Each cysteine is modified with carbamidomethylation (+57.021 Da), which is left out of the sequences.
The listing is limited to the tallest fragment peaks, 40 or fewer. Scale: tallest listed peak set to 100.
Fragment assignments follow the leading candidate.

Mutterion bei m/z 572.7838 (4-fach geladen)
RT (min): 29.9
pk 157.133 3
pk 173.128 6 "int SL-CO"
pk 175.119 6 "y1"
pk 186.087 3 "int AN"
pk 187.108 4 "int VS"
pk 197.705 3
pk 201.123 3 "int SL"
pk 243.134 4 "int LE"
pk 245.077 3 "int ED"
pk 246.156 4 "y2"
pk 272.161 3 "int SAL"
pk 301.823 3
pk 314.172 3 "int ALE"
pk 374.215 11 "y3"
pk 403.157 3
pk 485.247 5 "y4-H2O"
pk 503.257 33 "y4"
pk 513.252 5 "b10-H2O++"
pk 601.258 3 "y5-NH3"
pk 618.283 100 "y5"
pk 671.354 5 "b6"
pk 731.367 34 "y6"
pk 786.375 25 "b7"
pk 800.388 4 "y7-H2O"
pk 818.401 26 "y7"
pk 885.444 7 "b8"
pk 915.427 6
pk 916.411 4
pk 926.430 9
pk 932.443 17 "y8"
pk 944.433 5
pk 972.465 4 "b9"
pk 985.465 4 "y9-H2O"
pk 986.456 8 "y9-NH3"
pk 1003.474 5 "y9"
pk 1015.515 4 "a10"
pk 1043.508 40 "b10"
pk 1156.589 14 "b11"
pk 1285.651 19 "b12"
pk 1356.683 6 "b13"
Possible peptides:
1. RKEAGEDVSALEANSLDEQAR (0.99)
Chemical formula: C92H154N30O38
Matched intensity: 92%
Taxon: Sordaria macrospora
Precursor neutral mass: 2287.106 Da
Order not shown by the fragments: R1-E6

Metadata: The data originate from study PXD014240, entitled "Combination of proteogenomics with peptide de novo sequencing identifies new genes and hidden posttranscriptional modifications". Origin (species): Sordaria macrospora. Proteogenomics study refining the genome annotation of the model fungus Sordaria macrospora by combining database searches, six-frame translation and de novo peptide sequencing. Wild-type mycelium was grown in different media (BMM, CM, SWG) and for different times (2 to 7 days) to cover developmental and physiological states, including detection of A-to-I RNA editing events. Conditions of this sample: strain: R19027 (wild type); genotype: wild type; genome: PRJNA391581; material: mycelium; time: 7 days; medium: BMM liquid medium; method: trypsin digestion, pH 8. Peptides were generated by digestion with trypsin.